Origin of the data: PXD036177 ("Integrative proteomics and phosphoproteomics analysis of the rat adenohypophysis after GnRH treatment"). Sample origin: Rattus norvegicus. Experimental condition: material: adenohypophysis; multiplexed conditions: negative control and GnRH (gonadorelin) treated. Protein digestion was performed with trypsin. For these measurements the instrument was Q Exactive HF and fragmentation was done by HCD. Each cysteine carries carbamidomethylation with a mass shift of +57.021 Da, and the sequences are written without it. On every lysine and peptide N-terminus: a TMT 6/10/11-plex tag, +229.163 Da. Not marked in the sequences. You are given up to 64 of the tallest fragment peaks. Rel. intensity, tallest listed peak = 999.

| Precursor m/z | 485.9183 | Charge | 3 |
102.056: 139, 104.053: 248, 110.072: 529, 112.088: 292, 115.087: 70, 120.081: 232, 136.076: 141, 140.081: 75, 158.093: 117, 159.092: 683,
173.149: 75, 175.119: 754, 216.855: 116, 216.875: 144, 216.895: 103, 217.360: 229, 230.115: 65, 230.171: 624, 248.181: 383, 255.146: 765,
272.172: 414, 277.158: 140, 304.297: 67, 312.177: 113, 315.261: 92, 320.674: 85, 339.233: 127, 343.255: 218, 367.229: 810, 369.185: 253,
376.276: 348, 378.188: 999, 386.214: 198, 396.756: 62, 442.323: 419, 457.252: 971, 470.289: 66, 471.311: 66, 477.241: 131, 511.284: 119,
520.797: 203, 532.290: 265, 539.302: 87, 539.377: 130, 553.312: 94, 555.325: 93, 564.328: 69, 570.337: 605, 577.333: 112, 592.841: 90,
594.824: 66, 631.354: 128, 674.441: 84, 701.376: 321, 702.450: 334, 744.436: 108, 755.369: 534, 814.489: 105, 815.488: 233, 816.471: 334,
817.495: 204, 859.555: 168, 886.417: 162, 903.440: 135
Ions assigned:
104.053  imm M
110.072  imm H
112.088  imm R-NH3
158.093  y1-NH3
159.092  imm W
175.119  y1
230.171  intact tag
255.146  y2-NH3
272.172  y2
277.158  b2^2
320.674  b3^2
339.233  a1
367.229  b1
369.185  y3-NH3
378.188  b4^2
386.214  y3
457.252  y4
553.312  b2
570.337  y5
701.376  y6
755.369  b4
886.417  b5
903.440  y8
Best hit: HWSDMLANPR (confidence 99%)
Modifications: only the fixed ones; Precursor mass error: +2.7 ppm; Share of listed intensity explained: 61%; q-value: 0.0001